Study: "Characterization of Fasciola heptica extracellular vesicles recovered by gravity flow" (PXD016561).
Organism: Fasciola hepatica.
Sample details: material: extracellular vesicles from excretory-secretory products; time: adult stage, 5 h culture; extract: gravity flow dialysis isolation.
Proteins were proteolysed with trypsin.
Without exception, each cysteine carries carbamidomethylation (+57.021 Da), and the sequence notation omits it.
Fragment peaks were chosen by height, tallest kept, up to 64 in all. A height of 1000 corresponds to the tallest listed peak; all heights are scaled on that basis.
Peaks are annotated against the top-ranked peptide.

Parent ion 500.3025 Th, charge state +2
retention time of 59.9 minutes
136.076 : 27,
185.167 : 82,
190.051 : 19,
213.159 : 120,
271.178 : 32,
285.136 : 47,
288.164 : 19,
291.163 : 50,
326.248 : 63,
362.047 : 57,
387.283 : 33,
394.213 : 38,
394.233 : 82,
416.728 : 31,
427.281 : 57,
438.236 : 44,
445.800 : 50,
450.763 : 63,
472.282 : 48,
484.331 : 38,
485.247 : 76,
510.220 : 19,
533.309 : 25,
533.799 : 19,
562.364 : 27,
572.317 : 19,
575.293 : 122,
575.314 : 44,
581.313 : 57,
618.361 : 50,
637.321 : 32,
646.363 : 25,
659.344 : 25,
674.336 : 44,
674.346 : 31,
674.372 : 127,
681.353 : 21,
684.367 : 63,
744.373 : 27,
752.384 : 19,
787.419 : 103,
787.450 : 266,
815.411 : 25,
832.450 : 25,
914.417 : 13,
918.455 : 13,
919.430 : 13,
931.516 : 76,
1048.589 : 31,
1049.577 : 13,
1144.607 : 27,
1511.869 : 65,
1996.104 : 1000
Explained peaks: 291.16 y3 +SGK, 438.24 y4 +F, 575.29 y5 +H, 674.37 y6 +V, 787.45 y7 +L, 394.23 y7(2+), 450.76 y8(2+) +L, 213.16 b2 +VL, 326.25 b3 +L, 562.36 b5 +VH, 185.17 a2
First choice: VLLVHFSGK
Confidence: 99%
Elemental formula: C48H78N12O11 | Monoisotopic mass: 998.5913 Da | Precursor error: -0.9 ppm | Explained intensity: 30% | Bonds covered: 6 of 8 | Protein match: Phosphotransferase (D915_000577, A0A4E0RNQ8) | Residues: 140-148